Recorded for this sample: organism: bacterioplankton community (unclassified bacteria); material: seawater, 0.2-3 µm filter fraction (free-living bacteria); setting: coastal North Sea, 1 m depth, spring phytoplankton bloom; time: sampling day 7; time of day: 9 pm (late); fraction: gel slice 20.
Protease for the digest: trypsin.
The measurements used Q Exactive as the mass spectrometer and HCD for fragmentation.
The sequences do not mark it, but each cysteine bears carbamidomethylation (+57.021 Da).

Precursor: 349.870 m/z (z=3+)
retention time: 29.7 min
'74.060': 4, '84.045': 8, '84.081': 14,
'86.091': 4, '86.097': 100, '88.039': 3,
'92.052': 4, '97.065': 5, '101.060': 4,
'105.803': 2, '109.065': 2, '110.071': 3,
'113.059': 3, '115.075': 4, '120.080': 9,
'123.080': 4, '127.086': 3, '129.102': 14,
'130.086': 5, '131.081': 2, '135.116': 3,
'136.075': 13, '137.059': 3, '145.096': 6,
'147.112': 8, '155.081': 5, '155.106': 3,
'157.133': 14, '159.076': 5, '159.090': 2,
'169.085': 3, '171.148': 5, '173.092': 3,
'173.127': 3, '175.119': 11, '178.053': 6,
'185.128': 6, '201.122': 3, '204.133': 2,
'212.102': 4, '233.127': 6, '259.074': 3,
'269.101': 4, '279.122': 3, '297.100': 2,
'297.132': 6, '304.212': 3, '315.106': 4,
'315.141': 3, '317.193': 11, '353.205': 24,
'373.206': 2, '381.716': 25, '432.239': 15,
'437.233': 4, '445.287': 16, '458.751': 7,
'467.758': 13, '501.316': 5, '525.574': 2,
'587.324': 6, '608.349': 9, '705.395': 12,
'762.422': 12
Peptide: LATGPYKAAR - 99%
Chemical formula: C47H78N14O13 | Theoretical neutral mass: 1046.5873 Da | Matched intensity: 66% | Cleavages seen: 8 of 9 | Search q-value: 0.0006 | Neutral mass: 1046.588 Da
Fragment ions:
'74.060': 4 Imm-T, '84.045': 8 n/a, '84.081': 14 Imm-K-NH3,
'86.091': 4 n/a, '86.097': 100 Imm-L/I, '88.039': 3 n/a,
'92.052': 4 n/a, '97.065': 5 n/a, '101.060': 4 n/a,
'105.803': 2 n/a, '109.065': 2 n/a, '110.071': 3 n/a,
'113.059': 3 n/a, '115.075': 4 n/a, '120.080': 9 n/a,
'123.080': 4 n/a, '127.086': 3 internal-GP-CO, '129.102': 14 n/a,
'130.086': 5 n/a, '131.081': 2 internal-TG-CO, '135.116': 3 n/a,
'136.075': 13 Imm-Y, '137.059': 3 n/a, '145.096': 6 internal-AT-CO,
'147.112': 8 n/a, '155.081': 5 internal-GP, '155.106': 3 n/a,
'157.133': 14 a2, '159.076': 5 internal-TG, '159.090': 2 n/a,
'169.085': 3 n/a, '171.148': 5 n/a, '173.092': 3 internal-AT,
'173.127': 3 n/a, '175.119': 11 y1, '178.053': 6 n/a,
'185.128': 6 b2, '201.122': 3 n/a, '204.133': 2 n/a,
'212.102': 4 n/a, '233.127': 6 n/a, '259.074': 3 n/a,
'269.101': 4 n/a, '279.122': 3 n/a, '297.100': 2 n/a,
'297.132': 6 n/a, '304.212': 3 n/a, '315.106': 4 n/a,
'315.141': 3 n/a, '317.193': 11 y3, '353.205': 24 y6(2+),
'373.206': 2 y7-NH3(2+), '381.716': 25 y7(2+), '432.239': 15 y8(2+),
'437.233': 4 n/a, '445.287': 16 y4, '458.751': 7 y9-H2O(2+),
'467.758': 13 y9(2+), '501.316': 5 n/a, '525.574': 2 n/a,
'587.324': 6 n/a, '608.349': 9 y5, '705.395': 12 y6,
'762.422': 12 y7